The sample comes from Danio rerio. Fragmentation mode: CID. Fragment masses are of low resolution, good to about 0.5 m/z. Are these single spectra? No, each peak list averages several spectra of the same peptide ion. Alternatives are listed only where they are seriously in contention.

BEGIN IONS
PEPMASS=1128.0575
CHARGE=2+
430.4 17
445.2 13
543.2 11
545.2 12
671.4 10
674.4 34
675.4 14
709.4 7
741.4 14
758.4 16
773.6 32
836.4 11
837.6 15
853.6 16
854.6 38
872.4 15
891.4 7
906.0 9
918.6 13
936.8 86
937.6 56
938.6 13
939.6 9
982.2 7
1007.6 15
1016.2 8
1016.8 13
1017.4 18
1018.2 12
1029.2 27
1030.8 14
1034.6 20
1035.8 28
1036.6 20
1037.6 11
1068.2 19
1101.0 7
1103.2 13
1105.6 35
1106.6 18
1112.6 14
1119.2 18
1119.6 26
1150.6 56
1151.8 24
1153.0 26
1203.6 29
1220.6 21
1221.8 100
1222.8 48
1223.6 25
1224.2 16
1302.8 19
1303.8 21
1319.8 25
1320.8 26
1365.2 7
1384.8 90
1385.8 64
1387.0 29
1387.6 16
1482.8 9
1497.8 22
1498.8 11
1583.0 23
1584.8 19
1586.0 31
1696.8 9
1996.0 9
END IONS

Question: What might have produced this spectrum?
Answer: VVNDDQSLYADVYVEDGIIK (very high, 99%)

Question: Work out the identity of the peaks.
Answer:
m/z 430.4: y4
m/z 543.2: b5
m/z 545.2: y5
m/z 671.4: b6
m/z 674.4: y6
m/z 675.4: y6 iso1
m/z 741.4: b7-NH3
m/z 758.4: b7
m/z 773.6: y7
m/z 853.6: b8-H2O
m/z 854.6: b8-NH3
m/z 918.6: y8-H2O
m/z 936.8: y8
m/z 1017.4: b9-NH3
m/z 1029.2: y18^2
m/z 1034.6: b9
m/z 1035.8: y9
m/z 1105.6: b10
m/z 1106.6: b10 iso1
m/z 1119.2: precursor-H2O^2
m/z 1150.6: y10
m/z 1203.6: b11-NH3 or y11-H2O
m/z 1220.6: b11
m/z 1221.8: y11
m/z 1222.8: y11 iso1
m/z 1302.8: b12-NH3
m/z 1319.8: b12
m/z 1384.8: y12
m/z 1385.8: y12 iso1
m/z 1482.8: b13
m/z 1497.8: y13
m/z 1498.8: y13 iso1
m/z 1584.8: y14
m/z 1996.0: b18